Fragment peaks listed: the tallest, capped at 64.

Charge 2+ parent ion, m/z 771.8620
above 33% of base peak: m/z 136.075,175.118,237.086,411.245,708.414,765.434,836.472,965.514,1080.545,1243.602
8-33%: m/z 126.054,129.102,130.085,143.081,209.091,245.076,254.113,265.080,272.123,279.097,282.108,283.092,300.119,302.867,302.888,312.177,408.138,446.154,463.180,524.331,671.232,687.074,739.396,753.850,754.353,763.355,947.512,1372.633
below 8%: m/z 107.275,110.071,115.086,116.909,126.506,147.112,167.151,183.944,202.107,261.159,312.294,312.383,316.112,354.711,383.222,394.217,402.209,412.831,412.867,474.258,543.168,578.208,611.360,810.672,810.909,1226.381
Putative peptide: [Acetyl]-QEYDEAGPSIVHR
Conf.: favoured, 80%
Fragment assignments: imm H (110.071), imm Y (136.075), a(1) (143.081), y(1) (175.118), int(DE) (245.076), a(2) (272.123), int(YD) (279.097), b(2)-H2O (282.108), b(2)-NH3 (283.092), b(2) (300.119), y(2) (312.177), int(DEA) (316.112), y(6) 2+ (354.711), y(7) 2+ (383.222), y(3)-NH3 (394.217), int(EYD) (408.138), y(3) (411.245), b(3)-NH3 (446.154), b(3) (463.180), y(9)-H2O 2+ (474.258), y(4) (524.331), b(4) (578.208), y(5) (611.360), y(6) (708.414), precursor-NH3 2+ (763.355), y(7) (765.434), y(8) (836.472), y(9)-H2O (947.512), y(9) (965.514), y(10) (1080.545), y(11) (1243.602)

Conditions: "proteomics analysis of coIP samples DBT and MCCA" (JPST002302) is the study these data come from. The sample derives from Mus musculus. Recorded for this sample: treatment: anti-MCCA antibody pull-down. Proteolysis: trypsin. The spectra come from Q Exactive, and fragmentation was by HCD.